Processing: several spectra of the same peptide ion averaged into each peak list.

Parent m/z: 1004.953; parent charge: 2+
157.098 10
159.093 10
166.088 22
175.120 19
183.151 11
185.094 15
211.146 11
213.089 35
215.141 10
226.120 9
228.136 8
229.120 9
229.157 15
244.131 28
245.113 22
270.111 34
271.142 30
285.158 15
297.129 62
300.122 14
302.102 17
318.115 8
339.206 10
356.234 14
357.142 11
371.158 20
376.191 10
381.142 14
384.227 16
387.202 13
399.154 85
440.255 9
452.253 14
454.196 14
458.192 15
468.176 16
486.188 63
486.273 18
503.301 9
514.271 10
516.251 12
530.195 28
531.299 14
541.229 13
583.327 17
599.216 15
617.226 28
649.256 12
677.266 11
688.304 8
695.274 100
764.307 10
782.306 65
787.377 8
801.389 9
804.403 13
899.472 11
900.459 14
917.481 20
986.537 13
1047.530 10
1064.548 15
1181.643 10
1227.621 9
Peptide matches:
1. VGNLFSADLFYSPDGEMF, probability 0.99
PTMs: none | Monoisotopic mass: 2007.8924 Da | Share of listed intensity explained: 54% | Bond coverage: 11 of 17
Annotated peaks:
157.098 10 b(2)
159.093 10 unassigned
166.088 22 y(1)
175.120 19 unassigned
183.151 11 unassigned
185.094 15 unassigned
211.146 11 unassigned
213.089 35 unassigned
215.141 10 unassigned
226.120 9 unassigned
228.136 8 unassigned
229.120 9 unassigned
229.157 15 unassigned
244.131 28 unassigned
245.113 22 unassigned
270.111 34 internal-PDG
271.142 30 b(3)
285.158 15 internal-GNL
297.129 62 y(2)
300.122 14 internal-SPD
302.102 17 internal-DGE
318.115 8 internal-GEM
339.206 10 unassigned
356.234 14 a(4)
357.142 11 internal-SPDG
371.158 20 unassigned
376.191 10 internal-DLF
381.142 14 unassigned
384.227 16 b(4)
387.202 13 unassigned
399.154 85 internal-PDGE
440.255 9 unassigned
452.253 14 unassigned
454.196 14 unassigned
458.192 15 unassigned
468.176 16 unassigned
486.188 63 unassigned
486.273 18 unassigned
503.301 9 a(5)
514.271 10 b(5)-NH3
516.251 12 unassigned
530.195 28 internal-PDGEM
531.299 14 b(5)
541.229 13 unassigned
583.327 17 unassigned
599.216 15 unassigned
617.226 28 unassigned
649.256 12 unassigned
677.266 11 y(6)-H2O
688.304 8 unassigned
695.274 100 y(6)
764.307 10 unassigned
782.306 65 y(7)
787.377 8 unassigned
801.389 9 unassigned
804.403 13 b(8)
899.472 11 b(9)-H2O
900.459 14 b(9)-NH3
917.481 20 b(9)
986.537 13 unassigned
1047.530 10 b(10)-NH3
1064.548 15 b(10)
1181.643 10 unassigned
1227.621 9 b(11)

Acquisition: The material is from Escherichia coli. Fragmented using HCD.